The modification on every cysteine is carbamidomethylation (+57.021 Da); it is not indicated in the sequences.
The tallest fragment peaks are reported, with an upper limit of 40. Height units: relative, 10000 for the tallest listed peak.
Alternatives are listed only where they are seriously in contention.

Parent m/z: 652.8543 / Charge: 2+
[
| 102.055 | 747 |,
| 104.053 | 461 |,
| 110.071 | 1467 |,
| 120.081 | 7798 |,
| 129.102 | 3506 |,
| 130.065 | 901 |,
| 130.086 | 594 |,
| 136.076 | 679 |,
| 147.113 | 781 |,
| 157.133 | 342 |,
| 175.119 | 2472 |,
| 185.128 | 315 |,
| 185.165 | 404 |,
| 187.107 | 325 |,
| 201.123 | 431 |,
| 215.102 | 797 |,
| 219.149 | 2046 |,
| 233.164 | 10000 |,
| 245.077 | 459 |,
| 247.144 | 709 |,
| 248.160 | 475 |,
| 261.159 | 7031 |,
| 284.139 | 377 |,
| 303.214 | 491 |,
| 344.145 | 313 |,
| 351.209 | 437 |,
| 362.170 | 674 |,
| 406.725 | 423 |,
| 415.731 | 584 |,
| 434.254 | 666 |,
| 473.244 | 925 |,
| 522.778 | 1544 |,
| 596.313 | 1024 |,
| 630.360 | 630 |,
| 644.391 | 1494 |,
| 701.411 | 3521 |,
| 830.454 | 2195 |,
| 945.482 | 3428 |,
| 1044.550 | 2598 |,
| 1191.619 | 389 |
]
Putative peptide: IFVDEGPIMKR
ID confidence: 99%
Not ruled out: n/a
Modifications: none
Precursor mass error: -1.4 ppm
Intensity explained: 83%
Bond coverage: 9 of 10
Protein: Large ribosomal subunit protein uL22 (rplV, B6EPT0)
Protein positions: 74-84
Stretches of unproven order: P7-I8
Fragment annotation: 175.119 y1, 303.214 y2, 434.254 y3, 644.391 y5, 701.411 y6, 351.209 y6++, 830.454 y7, 415.731 y7++, 945.482 y8, 473.244 y8++, 1044.550 y9, 522.778 y9++, 1191.619 y10, 596.313 y10++, 261.159 b2, 406.725 y7-H2O++, 233.164 a2, 187.107 internal VD-CO, 215.102 internal VD, 219.149 internal FV-CO, 245.077 internal DE, 247.144 internal FV, 344.145 internal VDE, 362.170 internal FVD, 102.055 imm E, 104.053 imm M, 120.081 imm F

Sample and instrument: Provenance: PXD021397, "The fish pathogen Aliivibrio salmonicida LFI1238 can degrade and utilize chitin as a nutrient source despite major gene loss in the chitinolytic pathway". Source organism: Aliivibrio salmonicida LFI1238. Sample details: strain: LFI1238; medium: minimal medium with 1% beta-chitin as sole carbon source; time: mid-exponential phase. Digest: trypsin. Run on Q Exactive, fragmented with HCD.